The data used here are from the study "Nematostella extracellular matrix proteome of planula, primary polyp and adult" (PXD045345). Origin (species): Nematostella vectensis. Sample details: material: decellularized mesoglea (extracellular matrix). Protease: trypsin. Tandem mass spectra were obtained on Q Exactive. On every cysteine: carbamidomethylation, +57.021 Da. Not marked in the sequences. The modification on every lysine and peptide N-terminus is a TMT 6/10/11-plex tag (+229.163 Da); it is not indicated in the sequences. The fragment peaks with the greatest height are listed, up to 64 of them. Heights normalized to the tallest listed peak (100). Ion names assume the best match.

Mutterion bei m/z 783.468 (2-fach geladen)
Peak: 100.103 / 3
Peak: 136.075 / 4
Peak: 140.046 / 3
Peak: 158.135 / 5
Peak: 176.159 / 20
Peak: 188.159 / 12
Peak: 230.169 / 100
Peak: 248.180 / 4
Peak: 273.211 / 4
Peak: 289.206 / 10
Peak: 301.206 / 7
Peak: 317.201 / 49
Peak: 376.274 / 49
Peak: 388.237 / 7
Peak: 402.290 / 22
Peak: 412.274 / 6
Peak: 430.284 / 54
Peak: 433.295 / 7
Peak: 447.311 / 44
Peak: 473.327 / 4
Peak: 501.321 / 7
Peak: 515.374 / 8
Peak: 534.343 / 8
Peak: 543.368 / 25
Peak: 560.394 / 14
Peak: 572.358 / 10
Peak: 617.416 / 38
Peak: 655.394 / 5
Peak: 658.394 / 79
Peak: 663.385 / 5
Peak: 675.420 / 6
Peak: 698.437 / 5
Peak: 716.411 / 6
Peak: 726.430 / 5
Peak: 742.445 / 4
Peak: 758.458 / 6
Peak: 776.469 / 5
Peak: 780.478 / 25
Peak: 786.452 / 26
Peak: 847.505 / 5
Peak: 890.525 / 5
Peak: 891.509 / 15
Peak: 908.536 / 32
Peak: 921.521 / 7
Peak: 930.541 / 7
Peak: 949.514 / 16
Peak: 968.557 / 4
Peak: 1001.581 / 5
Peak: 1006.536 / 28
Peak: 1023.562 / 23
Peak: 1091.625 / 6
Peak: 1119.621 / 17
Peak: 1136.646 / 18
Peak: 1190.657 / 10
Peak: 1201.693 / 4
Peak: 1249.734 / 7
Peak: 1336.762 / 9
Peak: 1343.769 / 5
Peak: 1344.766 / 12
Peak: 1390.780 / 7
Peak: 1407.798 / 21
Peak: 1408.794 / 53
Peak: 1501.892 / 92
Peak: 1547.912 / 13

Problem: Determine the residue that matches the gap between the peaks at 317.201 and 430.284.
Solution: The gap equals 113.083 and corresponds to leucine or isoleucine (L/I), which has a residue mass of 113.084.

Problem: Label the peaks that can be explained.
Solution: 136.075 (imm Y); 230.169 (whole tag); 289.206 (a1); 317.201 (b1); 376.274 (y1); 402.290 (a2); 412.274 (b2-H2O); 430.284 (b2); 447.311 (y2); 515.374 (a3); 543.368 (b3); 560.394 (y3); 617.416 (y4); 658.394 (b4); 758.458 (a5); 780.478 (y5); 786.452 (b5); 891.509 (y6-NH3); 908.536 (y6); 921.521 (a6); 949.514 (b6); 1006.536 (b7); 1023.562 (y7); 1091.625 (a8); 1119.621 (b8); 1136.646 (y8); 1190.657 (b9); 1249.734 (y9)

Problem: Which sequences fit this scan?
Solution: SIIDQYGIAK (prob. 99%)

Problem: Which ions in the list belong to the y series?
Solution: y1, y2, y3, y4, y5, y6, y7, y8 and y9.

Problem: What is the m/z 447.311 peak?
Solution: The annotation at m/z 447.311 is y2, which stands for the last 2 residues (AK), charge 1+.

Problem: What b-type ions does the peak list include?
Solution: b1, b2, b3, b4, b5, b6, b7, b8 and b9.

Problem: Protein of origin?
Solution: VWFA domain-containing protein (NEMVEDRAFT_v1g207953, A7S7E3), residues 4276 to 4285.